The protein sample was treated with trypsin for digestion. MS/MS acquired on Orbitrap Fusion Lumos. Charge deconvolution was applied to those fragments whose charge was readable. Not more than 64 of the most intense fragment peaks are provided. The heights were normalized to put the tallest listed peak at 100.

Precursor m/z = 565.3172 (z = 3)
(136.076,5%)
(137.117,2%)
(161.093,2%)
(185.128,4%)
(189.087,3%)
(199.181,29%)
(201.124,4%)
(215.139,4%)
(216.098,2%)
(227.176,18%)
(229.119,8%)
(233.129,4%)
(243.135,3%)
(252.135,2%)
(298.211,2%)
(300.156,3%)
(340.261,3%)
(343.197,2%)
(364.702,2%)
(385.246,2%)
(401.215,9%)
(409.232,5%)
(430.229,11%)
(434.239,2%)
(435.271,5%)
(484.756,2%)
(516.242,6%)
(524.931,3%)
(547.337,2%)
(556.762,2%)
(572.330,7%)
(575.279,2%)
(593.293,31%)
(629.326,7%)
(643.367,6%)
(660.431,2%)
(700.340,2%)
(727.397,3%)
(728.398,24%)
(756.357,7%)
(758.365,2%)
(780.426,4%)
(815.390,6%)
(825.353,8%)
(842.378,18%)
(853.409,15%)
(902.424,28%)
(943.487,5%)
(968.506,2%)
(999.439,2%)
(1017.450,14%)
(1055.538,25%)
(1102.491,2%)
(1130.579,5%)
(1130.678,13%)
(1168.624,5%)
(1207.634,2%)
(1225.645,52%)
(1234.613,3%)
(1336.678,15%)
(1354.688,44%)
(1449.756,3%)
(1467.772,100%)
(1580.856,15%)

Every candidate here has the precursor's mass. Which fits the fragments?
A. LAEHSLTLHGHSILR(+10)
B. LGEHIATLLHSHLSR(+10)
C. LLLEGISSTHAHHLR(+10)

Option C.

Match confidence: confident
Matched peaks:
internal ST-CO	161.09
y1	185.13
internal ST	189.09
a2	199.18
internal IS	201.12
internal LE-CO	215.14
b2	227.18
internal LE	243.14
y2	298.21
internal LEG	300.16
b3	340.26
y3	435.27
y8++	484.76
y4	572.33
y5	643.37
y6	780.43
y8	968.51
y9	1055.54
y10	1168.62
y11-H2O	1207.63
y11	1225.65
y12-H2O	1336.68
y12	1354.69
y13-H2O	1449.76
y13	1467.77
y14	1580.86